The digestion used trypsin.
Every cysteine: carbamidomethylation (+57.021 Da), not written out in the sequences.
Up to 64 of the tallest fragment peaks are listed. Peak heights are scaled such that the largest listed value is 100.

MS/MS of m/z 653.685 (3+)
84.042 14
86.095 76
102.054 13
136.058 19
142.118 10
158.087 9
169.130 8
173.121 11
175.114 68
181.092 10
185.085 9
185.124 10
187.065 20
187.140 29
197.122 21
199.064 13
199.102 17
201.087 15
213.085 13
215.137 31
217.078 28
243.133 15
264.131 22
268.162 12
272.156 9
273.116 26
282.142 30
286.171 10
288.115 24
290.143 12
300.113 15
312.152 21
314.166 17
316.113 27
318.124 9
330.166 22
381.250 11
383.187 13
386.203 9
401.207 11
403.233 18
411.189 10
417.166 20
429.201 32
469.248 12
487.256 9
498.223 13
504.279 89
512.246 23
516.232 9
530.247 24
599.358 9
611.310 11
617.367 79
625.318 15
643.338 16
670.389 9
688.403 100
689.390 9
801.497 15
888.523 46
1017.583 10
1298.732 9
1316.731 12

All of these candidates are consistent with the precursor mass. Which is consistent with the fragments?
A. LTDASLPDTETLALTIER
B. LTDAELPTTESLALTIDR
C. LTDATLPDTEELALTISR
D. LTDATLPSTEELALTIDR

B - LTDAELPTTESLALTIDR. How many b and y ions does each candidate match? 4 for A, 15 for B, 4 for C and 10 for D.

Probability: 99%
Annotation:
m/z 84.042: imm. E-H2O
m/z 86.095: imm. L/I
m/z 102.054: imm. E
m/z 158.087: y1-NH3
m/z 175.114: y1
m/z 187.140: a2
m/z 197.122: b2-H2O
m/z 201.087: internal AE
m/z 215.137: b2
m/z 243.133: internal EL
m/z 273.116: y2-NH3
m/z 290.143: y2
m/z 312.152: b3-H2O
m/z 316.113: internal DAE
m/z 330.166: b3
m/z 383.187: b4-H2O
m/z 386.203: y3-NH3
m/z 401.207: b4
m/z 403.233: y3
m/z 417.166: internal TDAE
m/z 429.201: internal DAEL
m/z 487.256: y4-NH3
m/z 504.279: y4
m/z 512.246: b5-H2O
m/z 516.232: internal PTTES
m/z 530.247: b5
m/z 599.358: y5-H2O
m/z 617.367: y5
m/z 625.318: b6-H2O
m/z 643.338: b6
m/z 670.389: y6-H2O
m/z 688.403: y6
m/z 801.497: y7
m/z 888.523: y8
m/z 1017.583: y9
m/z 1298.732: y12-H2O
m/z 1316.731: y12